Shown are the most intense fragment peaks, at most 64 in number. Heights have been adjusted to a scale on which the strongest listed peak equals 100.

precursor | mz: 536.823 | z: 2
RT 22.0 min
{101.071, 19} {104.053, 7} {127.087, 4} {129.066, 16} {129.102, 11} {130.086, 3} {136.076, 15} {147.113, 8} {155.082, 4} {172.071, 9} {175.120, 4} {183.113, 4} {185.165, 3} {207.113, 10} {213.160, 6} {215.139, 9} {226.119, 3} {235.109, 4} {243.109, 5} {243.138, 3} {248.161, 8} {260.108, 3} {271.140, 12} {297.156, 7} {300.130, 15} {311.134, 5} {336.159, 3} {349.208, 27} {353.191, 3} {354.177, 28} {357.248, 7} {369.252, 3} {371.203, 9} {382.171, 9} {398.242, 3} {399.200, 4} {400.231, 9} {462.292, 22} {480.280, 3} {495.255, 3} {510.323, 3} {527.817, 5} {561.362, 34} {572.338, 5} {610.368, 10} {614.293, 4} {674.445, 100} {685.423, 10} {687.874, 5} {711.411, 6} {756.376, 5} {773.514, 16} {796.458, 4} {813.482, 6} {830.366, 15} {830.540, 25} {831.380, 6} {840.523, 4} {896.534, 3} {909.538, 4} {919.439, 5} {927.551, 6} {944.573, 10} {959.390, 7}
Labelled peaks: 674.445 (y(6)), 561.362 (y(5)), 349.208 (y(3)), 830.540 (y(8)), 462.292 (y(4)), 101.071 (a(2)), 773.514 (y(7)), 129.066 (b(2)), 300.130 (b(4)), 271.140 (internal NGV), 129.102 (y(1)-H2O), 944.573 (y(9)), 371.203 (a(5)), 382.171 (b(5)-NH3), 215.139 (internal IT), 172.071 (internal NG), 147.113 (y(1)), 248.161 (y(2)), 927.551 (y(9)-NH3), 213.160 (internal VI), 243.109 (b(3)), 527.817 (parent-H2O^2), 399.200 (b(5)), 495.255 (b(6)-NH3), 369.252 (internal GVIV), 130.086 (y(1)-NH3), 185.165 (internal VI-CO)
Match: GANGVIVITTK (prob. 0.98)
Formula: C47H85N13O15
Calculated mass: 1071.6288 Da
From protein: TonB-dependent receptor plug (Celly_0667, F0RBA0)
Residues: 218-228
Measured neutral mass: 1071.631 Da

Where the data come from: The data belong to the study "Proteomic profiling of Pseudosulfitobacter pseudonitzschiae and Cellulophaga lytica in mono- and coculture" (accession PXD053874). Species in the dataset: Cellulophaga lytica and Pseudosulfitobacter pseudonitzschiae. Sample conditions: material: cells from agar colonies; medium: RMAR agar (1.2% agar). The protease here was trypsin. Note that the data were acquired on Orbitrap Exploris 480 with HCD fragmentation.